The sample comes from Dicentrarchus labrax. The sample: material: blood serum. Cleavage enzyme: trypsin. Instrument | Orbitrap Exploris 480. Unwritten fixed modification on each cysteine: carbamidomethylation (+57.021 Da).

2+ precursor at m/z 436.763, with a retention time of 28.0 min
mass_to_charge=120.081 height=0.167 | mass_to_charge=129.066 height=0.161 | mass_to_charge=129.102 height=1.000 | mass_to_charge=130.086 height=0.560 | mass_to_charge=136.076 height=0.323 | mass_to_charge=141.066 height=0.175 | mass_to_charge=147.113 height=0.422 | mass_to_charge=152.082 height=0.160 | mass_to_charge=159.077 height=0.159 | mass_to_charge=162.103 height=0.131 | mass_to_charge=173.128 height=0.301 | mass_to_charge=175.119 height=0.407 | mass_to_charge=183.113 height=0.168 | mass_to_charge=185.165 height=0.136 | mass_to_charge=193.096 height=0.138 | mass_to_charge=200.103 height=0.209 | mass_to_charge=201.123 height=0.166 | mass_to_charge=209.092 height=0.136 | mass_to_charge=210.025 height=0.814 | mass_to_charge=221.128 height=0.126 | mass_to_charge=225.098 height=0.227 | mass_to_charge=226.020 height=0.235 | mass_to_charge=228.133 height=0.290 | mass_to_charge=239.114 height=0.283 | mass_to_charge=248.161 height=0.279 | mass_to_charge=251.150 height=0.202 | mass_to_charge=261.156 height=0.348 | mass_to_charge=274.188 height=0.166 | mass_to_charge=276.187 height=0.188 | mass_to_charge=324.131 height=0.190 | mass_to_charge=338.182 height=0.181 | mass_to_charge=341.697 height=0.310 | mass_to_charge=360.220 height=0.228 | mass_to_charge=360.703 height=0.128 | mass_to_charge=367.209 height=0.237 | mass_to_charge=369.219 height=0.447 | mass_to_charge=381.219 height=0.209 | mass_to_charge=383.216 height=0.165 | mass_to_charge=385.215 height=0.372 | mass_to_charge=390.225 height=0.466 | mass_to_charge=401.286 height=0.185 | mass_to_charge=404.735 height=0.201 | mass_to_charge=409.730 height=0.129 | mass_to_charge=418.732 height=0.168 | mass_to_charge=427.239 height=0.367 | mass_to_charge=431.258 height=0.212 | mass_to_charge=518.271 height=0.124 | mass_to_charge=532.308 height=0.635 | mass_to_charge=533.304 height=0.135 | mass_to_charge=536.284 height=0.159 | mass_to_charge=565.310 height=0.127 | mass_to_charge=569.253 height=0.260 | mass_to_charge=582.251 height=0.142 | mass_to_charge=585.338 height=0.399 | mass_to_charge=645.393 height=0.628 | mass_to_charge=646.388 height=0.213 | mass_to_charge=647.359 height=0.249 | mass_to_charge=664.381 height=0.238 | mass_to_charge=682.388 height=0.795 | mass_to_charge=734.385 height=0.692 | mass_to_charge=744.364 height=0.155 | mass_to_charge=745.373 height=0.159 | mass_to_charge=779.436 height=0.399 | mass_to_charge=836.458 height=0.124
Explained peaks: 147.113: y1 | 261.156: y2 | 360.220: y3 | 431.258: y4 | 532.308: y5 | 645.393: y6 | 129.066: b2 | 228.133: b3 | 129.102: y1-H2O | 130.086: y1-NH3
Plausible peptides:
#1 AGVLTAVNK - 99%
Mods: none | Elemental formula: C38H69N11O12 | Share of listed intensity explained: 25% | Bond coverage: 7 of 8 | Source protein: Zgc:153704 (A0A8P4GUE9) | Residues whose order the peaks leave open: A1-G2